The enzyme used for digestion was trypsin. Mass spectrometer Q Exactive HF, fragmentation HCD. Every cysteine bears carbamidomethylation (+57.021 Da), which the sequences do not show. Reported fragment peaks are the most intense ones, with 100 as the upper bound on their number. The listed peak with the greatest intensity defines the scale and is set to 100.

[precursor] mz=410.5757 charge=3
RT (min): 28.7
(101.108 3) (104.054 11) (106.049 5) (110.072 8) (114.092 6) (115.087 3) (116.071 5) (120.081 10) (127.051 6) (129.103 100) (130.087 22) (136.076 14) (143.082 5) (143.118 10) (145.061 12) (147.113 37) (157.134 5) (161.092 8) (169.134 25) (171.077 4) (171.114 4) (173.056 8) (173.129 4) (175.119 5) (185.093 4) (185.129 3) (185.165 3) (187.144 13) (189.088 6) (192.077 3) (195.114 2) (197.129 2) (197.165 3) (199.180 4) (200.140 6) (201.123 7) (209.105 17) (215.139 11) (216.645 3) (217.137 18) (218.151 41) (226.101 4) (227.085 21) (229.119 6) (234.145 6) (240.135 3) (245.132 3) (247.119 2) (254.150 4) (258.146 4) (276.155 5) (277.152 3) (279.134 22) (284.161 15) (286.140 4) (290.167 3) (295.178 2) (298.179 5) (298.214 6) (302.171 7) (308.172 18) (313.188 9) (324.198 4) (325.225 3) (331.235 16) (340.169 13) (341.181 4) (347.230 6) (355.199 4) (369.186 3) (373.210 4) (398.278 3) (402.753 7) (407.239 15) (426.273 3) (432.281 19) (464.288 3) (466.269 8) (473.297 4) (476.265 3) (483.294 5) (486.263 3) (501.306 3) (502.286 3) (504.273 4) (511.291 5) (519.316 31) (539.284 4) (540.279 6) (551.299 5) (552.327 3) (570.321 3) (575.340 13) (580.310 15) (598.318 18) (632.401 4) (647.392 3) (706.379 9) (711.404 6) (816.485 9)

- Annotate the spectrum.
  147.113 → y1 +K
218.151 → y2 +A
331.235 → y3 +L
432.281 → y4 +T
216.645 → y4++
519.316 → y5 +S
632.401 → y6 +L
816.485 → y8 +PS
173.056 → b2 +DG
286.140 → b3 +I
511.291 → b5 +KP
598.318 → b6 +S
711.404 → b7 +L
129.103 → y1-H2O
130.087 → y1-NH3
200.140 → y2-H2O
201.123 → y2-NH3
501.306 → y5-H2O
502.286 → y5-NH3
580.310 → b6-H2O
145.061 → a2
258.146 → a3
483.294 → a5
284.161 → internal-LST-H2O
295.178 → internal-KPS-H2O
298.179 → internal-PSL
302.171 → internal-LST
313.188 → internal-KPS
373.210 → internal-STLA
426.273 → internal-IKPS
101.108 → imm K

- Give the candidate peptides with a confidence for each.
  DGIKPSLSTLAK (firm, 99%)

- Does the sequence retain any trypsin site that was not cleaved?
  No site was missed.

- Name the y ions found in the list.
  y1, y2, y3, y4, y5, y6 and y8.